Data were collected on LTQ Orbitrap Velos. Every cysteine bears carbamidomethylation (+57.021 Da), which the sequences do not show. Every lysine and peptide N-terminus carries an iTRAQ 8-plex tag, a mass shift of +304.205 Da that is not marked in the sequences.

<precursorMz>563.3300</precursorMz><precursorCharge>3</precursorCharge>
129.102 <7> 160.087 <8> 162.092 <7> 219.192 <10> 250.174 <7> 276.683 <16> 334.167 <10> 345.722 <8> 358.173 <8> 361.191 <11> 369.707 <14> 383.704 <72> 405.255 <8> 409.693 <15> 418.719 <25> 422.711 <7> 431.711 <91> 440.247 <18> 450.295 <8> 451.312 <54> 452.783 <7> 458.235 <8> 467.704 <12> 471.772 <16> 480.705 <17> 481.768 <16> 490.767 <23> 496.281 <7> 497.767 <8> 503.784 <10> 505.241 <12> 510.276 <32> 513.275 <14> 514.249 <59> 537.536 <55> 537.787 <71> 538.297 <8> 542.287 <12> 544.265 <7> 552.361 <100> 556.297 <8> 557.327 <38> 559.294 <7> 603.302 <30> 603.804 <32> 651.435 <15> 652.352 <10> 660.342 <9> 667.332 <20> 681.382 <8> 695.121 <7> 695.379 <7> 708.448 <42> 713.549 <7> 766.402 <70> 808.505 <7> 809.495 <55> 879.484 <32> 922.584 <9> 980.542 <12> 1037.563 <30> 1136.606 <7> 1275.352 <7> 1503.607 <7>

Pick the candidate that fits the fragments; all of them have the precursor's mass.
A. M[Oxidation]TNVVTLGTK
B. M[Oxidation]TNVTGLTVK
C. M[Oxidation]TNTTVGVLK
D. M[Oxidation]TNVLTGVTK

M[Oxidation]TNVLTGVTK, candidate D. Matched b and y ions by option: 7 for A, 6 for B, 2 for C and 14 for D.

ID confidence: very high
Interpreted peaks: y2²⁺ at 276.683, y4-H2O²⁺ at 345.722, y5²⁺ at 405.255, y1 at 451.312, y6-H2O²⁺ at 452.783, y2 at 552.361, parent-H2O³⁺ at 557.327, y3 at 651.435, b3 at 667.332, y4 at 708.448, b4 at 766.402, y5 at 809.495, b5 at 879.484, y6 at 922.584, b6 at 980.542, b7 at 1037.563, b8 at 1136.606